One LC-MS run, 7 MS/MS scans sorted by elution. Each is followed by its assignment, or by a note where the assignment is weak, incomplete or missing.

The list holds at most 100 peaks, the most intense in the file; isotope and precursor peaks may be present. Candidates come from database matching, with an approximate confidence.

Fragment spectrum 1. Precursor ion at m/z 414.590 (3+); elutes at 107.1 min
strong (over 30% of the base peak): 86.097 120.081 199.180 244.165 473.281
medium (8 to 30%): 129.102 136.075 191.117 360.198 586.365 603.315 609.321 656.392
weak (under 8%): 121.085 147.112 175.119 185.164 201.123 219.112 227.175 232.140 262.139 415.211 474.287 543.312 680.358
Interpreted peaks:
175.119 → y1
232.140 → y2
360.198 → y3
473.281 → y4
586.365 → y5
543.312 → b5
656.392 → b6
199.180 → LL-28 internal
227.175 → LL internal
86.097 → immonium L/I
474.287 → y4 iso1
Top candidate: LKTEALLLQGR - 0.99
Chemical formula: C55H100N16O16
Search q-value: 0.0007
Taxon: Pseudomonas putida
Order taken from the database: L1-A5

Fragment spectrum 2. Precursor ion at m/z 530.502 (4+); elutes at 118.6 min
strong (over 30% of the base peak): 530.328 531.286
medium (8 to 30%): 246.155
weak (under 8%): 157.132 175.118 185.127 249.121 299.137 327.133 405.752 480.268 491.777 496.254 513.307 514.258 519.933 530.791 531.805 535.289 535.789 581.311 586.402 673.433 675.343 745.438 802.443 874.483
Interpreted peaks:
175.118 → y1
586.402 → y5
673.433 → y6
405.752 → y7^2
491.777 → y9^2
535.289 → y10^2
327.133 → b2
299.137 → a2
535.789 → y10^2 iso1
Top candidate: YYMTYDNVSGDHSGLKLR - 0.80; YYMTYDNVSGDHSGIKLR - 0.10

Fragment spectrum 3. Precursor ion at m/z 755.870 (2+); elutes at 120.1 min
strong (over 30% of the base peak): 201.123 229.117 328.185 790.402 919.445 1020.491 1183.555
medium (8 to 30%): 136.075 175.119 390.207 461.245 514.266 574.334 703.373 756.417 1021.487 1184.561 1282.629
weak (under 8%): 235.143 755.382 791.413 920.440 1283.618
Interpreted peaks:
175.119 → y1
390.207 → y3
461.245 → y4
574.334 → y5
703.373 → y6
790.402 → y7
919.445 → y8
1020.491 → y9
1183.555 → y10
1282.629 → y11
229.117 → b2
328.185 → b3
201.123 → a2
136.075 → immonium Y
920.440 → y8 iso1
1021.487 → y9 iso1
1184.561 → y10 iso1
Top candidate: DIVYTESELASQR - 0.99
Chemical formula: C64H103N17O25
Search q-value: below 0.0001
Taxon: Pseudomonas putida
Order taken from the database: D1-I2, S11-Q12

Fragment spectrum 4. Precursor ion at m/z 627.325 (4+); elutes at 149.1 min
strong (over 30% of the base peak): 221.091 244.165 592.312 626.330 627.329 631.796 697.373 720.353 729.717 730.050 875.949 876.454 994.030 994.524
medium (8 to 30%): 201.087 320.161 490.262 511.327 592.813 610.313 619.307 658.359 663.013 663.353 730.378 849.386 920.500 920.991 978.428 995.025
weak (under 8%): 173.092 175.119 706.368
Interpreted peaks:
244.165 → y2
511.327 → y5
920.500 → y17^2
994.030 → y18^2
663.013 → y18^3
729.717 → y20^3
221.091 → b2
320.161 → b3
627.329 → prec^4
173.092 → AE-28 internal
201.087 → AE internal
663.353 → y18^3 iso1
730.050 → y20^3 iso1
730.378 → y20^3 iso2
994.524 → y18^2 iso1
995.025 → y18^2 iso2
Top candidate: YGVAEFDDSGRVLSLEEKPAVPK - 0.90
Chemical formula: C112H176N28O37
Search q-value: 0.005
Taxon: Pseudomonas putida
Order taken from the database: Y1-G2, A4-E5, D7-K18, P19-V21, P22-K23

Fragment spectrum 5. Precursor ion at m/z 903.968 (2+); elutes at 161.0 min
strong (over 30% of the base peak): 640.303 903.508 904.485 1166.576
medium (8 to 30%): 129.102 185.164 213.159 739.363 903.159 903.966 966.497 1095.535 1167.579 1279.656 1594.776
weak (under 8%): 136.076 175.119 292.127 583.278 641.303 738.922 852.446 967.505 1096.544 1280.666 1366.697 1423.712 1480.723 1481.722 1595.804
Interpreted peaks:
175.119 → y1
583.278 → y5
640.303 → y6
739.363 → y7
852.446 → y8
966.497 → y9
1095.535 → y10
1166.576 → y11
1279.656 → y12
1366.697 → y13
1423.712 → y14
1480.723 → y15
1594.776 → y16
213.159 → b2
185.164 → a2
903.966 → prec^2
136.076 → immonium Y
641.303 → y6 iso1
967.505 → y9 iso1
1096.544 → y10 iso1
1167.579 → y11 iso1
1280.666 → y12 iso1
1481.722 → y15 iso1
Top candidate: VINGGSLAENLVGSSAYR - 0.99
Chemical formula: C77H127N23O27
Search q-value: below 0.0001
Taxon: Pseudomonas putida
Order taken from the database: V1-I2, S14-Y17

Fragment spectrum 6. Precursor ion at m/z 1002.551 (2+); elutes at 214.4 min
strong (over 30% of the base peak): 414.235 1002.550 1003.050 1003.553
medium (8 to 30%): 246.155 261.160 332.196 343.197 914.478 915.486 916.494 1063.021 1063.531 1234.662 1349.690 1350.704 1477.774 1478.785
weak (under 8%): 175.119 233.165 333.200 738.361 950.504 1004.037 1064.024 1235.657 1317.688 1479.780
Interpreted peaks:
175.119 → y1
246.155 → y2
738.361 → y6
950.504 → y8
1234.662 → y11
1349.690 → y12
1477.774 → y13
343.197 → b3
414.235 → b4
915.486 → b17^2
1002.550 → prec^2
233.165 → IF-28 internal
261.160 → IF internal
1003.050 → prec^2 iso1
1003.553 → prec^2 iso2
1235.657 → y11 iso1
1350.704 → y12 iso1
1478.785 → y13 iso1
1479.780 → y13 iso2
Top candidate: TLQAIKDANVVIFVMDAR - 0.99
Chemical formula: C89H150N24O26S
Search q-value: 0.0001
Taxon: Pseudomonas putida
Order taken from the database: T1-Q3, A8-V10, V11-I12, F13-D16

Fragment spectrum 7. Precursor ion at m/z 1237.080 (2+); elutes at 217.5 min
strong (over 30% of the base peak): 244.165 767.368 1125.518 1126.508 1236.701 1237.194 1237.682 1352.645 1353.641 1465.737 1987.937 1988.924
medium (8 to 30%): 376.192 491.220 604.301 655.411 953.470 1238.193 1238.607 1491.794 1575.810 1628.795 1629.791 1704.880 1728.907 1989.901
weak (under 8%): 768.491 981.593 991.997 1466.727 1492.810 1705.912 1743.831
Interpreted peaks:
376.192 → y3
491.220 → y4
604.301 → y5
767.368 → y6
953.470 → y8
1125.518 → y10
1352.645 → y12
1465.737 → y13
1628.795 → y14
1743.831 → y15
1987.937 → y17
1353.641 → y12 iso1
1629.791 → y14 iso1
1988.924 → y17 iso1
Top candidate: VNGNTPFDYINLGDSVYLDNSR - 0.99
Chemical formula: C108H161N29O38
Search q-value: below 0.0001
Taxon: Pseudomonas putida
Order taken from the database: V1-T5, P6-F7, N11-L12, G13-D14, S15-V16, N20-R22

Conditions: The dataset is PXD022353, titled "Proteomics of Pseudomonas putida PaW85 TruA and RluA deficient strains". Sample from Pseudomonas putida KT2440. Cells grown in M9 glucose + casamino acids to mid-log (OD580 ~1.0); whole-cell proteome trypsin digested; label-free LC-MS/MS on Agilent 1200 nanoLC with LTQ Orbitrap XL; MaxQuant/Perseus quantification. Sample conditions: strain: PaW85 (KT2440 isogenic); material: whole cells; genotype: rluA deletion; medium: M9 glucose + casamino acids; time: mid-log phase. The digesting enzyme was trypsin. Instrument = LTQ Orbitrap XL.